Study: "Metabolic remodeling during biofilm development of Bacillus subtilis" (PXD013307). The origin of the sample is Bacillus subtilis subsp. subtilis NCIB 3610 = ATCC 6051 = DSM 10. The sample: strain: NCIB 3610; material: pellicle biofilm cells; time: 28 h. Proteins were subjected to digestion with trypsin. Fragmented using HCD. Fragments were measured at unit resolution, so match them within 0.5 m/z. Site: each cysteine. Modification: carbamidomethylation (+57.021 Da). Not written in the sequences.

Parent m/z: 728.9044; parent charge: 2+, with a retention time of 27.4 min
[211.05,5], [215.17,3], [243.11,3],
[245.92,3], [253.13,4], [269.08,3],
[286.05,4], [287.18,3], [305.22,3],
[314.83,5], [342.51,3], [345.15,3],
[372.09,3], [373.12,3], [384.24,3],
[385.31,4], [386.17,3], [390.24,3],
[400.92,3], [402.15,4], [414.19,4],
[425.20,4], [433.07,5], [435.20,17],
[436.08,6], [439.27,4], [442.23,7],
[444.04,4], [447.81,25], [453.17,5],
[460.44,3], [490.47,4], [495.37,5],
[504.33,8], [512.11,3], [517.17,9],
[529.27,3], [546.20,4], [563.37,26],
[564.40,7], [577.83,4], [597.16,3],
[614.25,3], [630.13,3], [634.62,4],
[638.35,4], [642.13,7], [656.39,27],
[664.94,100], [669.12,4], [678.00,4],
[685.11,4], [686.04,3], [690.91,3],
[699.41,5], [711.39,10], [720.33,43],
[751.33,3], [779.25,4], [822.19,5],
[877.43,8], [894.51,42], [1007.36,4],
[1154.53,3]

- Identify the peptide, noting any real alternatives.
  1. RVGESIHDIFRK (almost certain, 99%)

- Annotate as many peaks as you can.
  a4 at 414.19, b4-NH3 at 425.20, b4 at 442.23, b8(2+) at 447.81, b5-NH3 at 512.11, b5 at 529.27, y4 at 563.37, y4+i at 564.40, p-H2O(2+) at 720.33, b8-NH3 at 877.43, b8 at 894.51, b10 at 1154.53

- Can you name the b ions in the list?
  b4, b5, b8 and b10.